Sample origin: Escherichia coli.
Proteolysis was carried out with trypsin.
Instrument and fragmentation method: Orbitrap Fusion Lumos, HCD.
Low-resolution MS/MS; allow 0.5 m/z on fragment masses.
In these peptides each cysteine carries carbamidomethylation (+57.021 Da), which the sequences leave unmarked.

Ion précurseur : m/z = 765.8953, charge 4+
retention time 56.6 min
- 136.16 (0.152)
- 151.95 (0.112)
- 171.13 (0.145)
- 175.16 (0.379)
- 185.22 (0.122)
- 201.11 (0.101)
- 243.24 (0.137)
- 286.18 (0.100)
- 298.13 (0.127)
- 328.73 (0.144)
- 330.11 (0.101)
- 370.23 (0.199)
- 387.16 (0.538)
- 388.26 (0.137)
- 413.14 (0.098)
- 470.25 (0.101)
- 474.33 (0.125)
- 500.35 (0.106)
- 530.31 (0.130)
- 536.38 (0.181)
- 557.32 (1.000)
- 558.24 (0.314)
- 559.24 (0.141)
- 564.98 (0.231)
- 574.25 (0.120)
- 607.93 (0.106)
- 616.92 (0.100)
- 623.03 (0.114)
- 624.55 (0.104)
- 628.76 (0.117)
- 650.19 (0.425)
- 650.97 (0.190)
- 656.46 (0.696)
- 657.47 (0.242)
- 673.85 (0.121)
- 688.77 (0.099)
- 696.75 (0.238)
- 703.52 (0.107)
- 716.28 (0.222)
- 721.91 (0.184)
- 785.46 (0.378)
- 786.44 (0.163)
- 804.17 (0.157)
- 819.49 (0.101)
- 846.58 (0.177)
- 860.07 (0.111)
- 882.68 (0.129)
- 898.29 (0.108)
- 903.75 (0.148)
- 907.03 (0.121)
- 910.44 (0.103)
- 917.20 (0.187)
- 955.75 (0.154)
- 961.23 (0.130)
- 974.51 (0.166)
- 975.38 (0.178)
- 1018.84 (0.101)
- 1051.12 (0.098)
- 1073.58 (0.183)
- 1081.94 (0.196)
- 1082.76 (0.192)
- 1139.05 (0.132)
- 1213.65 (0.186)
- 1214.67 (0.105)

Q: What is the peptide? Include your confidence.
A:
#1 TPVM(+15.99)DALWANRPHTLIDASGLEVGLPDR (0.98)

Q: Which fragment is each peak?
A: 175.16 = y1, 387.16 = y3, 500.35 = y4, 557.32 = y5, 656.46 = y6, 328.73 = y6++, 785.46 = y7, 298.13 = b3, 804.17 = b14++, 917.20 = b16++, 974.51 = b17++, 650.19 = b17+++, 370.23 = y3-NH3, 171.13 = a2, 388.26 = y3 iso1, 558.24 = y5 iso1, 657.47 = y6 iso1, 786.44 = y7 iso1